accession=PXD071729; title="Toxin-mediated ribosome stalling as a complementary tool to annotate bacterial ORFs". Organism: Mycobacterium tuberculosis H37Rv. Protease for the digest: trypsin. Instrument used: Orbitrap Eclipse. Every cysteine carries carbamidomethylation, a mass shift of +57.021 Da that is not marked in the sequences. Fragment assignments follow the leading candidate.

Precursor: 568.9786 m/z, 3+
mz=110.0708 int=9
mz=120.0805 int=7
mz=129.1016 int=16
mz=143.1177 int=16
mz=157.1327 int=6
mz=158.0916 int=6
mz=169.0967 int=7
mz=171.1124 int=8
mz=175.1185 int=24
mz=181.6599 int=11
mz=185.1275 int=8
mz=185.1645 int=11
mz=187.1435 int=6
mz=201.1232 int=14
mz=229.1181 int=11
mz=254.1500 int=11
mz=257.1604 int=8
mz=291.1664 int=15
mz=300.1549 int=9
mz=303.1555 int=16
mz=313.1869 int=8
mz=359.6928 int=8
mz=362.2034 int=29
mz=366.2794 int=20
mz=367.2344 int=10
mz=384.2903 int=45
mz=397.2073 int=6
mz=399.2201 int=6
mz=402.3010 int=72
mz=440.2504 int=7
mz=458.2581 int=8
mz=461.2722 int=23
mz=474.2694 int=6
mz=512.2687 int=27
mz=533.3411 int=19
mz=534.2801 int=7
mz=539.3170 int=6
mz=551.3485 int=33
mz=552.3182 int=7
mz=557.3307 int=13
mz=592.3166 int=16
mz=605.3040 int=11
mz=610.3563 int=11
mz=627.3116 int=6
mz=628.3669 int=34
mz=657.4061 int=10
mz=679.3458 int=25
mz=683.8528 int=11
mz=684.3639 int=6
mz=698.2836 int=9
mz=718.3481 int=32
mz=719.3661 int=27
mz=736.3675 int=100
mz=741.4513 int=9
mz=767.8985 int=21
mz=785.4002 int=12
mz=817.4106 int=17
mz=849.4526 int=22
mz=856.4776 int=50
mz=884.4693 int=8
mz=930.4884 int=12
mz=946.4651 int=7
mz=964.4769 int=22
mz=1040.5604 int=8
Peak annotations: 736.3675 is y8+ | 856.4776 is b8+ | 628.3669 is b6+ | 362.2034 is y4+ | 679.3458 is y7+ | 461.2722 is y5+ | 964.4769 is y10+ | 849.4526 is y9+ | 592.3166 is y6+ | 129.1016 is y1-H2O+ | 143.1177 is internal VA-CO | 291.1664 is y3+ | 201.1232 is internal LD-CO | 557.3307 is b5+ | 229.1181 is internal LD | 610.3563 is b6-H2O+ | 300.1549 is internal ALD | 741.4513 is b7+ | 185.1275 is internal AL | 171.1124 is internal VA | 458.2581 is b4+ | 440.2504 is b4-H2O+ | 946.4651 is y10-H2O+ | 539.3170 is b5-H2O+ | 157.1327 is internal AL-CO
Assignment: DKTIVALDLGSMVAGSK [99%]
Formula: C73H129N19O25S
Precursor mass error: +0.7 ppm
Share of listed intensity explained: 46%
From protein: Chaperone protein ClpB (clpB, P9WPD1)
Taxon: Mycobacterium tuberculosis
Precursor neutral mass: 1703.914 Da